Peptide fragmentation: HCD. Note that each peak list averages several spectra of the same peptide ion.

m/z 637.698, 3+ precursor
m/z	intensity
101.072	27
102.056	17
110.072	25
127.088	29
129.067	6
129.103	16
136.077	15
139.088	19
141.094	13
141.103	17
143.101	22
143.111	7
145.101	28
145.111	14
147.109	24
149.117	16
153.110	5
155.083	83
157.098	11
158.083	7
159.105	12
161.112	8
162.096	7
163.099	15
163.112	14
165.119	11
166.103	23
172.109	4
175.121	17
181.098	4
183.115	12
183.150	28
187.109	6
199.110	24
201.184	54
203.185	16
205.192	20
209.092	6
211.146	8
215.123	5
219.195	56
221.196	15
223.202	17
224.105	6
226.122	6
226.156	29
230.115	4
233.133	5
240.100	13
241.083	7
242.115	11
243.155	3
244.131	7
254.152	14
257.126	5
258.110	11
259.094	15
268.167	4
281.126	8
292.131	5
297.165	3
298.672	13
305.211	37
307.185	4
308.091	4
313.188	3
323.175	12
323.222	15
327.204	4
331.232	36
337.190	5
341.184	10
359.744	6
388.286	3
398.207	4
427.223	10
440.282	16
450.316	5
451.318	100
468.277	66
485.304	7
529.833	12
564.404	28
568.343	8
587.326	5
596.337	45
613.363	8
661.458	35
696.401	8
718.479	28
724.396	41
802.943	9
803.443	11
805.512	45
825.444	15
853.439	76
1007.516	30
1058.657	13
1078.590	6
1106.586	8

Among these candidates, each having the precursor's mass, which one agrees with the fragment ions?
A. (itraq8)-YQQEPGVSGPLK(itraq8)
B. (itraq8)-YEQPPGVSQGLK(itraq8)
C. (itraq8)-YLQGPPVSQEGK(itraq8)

Select A ((itraq8)-YQQEPGVSGPLK(itraq8)).

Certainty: 99%
Marked peaks: 451.318: y1; 564.404: y2; 661.458: y3; 331.232: y3(2+); 718.479: y4; 359.744: y4(2+); 805.512: y5; 1058.657: y8; 529.833: y8(2+); 468.277: b1; 596.337: b2; 724.396: b3; 853.439: b4; 1007.516: b6; 1106.586: b7; 440.282: a1; 568.343: a2; 696.401: a3; 825.444: a4; 1078.590: a7; 224.105: SGP-H2O internal; 226.122: GVS-H2O internal; 242.115: SGP internal; 244.131: GVS internal; 254.152: PGV internal; 268.167: GPL internal; 341.184: PGVS internal; 398.207: PGVSG internal; 101.072: immonium Q; 102.056: immonium E; 136.077: immonium Y; 305.211: whole tag